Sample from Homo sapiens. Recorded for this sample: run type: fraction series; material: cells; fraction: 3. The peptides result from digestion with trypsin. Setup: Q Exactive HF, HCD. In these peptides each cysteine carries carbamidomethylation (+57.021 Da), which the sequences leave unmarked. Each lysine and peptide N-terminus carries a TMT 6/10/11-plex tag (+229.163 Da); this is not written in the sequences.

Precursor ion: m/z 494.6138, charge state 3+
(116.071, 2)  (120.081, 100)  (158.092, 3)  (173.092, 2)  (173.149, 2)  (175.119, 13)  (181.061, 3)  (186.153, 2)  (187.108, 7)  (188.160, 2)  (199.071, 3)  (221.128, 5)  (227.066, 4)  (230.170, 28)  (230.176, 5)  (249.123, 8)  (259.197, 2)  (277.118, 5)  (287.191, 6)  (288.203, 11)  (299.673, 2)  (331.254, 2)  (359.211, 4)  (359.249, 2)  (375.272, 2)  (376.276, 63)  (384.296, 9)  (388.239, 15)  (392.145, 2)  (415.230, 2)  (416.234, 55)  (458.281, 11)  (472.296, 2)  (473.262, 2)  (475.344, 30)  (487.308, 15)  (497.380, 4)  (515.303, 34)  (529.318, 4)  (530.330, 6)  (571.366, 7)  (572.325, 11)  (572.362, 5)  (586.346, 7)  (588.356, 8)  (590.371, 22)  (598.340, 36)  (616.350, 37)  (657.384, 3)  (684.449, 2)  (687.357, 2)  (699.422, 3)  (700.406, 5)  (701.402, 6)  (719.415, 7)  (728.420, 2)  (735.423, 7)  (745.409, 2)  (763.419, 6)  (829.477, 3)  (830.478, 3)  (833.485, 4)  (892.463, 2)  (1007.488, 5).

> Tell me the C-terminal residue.
The residue is lysine (K).

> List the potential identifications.
GEVTFEDVK
P(correct): 99%

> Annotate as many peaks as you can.
376.276: y1 | 475.344: y2 | 590.371: y3 | 719.415: y4 | 287.191: b1 | 416.234: b2 | 515.303: b3 | 616.350: b4 | 763.419: b5 | 892.463: b6 | 1007.488: b7 | 359.249: y1-NH3 | 572.362: y3-H2O | 701.402: y4-H2O | 598.340: b4-H2O | 745.409: b5-H2O | 259.197: a1 | 388.239: a2 | 487.308: a3 | 588.356: a4 | 735.423: a5 | 221.128: int(TF-CO) | 249.123: int(TF) | 277.118: int(FE) | 392.145: int(FED) | 120.081: immonium F | 230.170: intact tag

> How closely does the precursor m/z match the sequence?
m/z calculated: 494.6132. Resulting error: +1.1 ppm.

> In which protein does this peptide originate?
Electrogenic aspartate/glutamate antiporter SLC25A13, mitochondrial (SLC25A13, Q9UJS0), residues 105 to 113.

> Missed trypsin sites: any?
None present.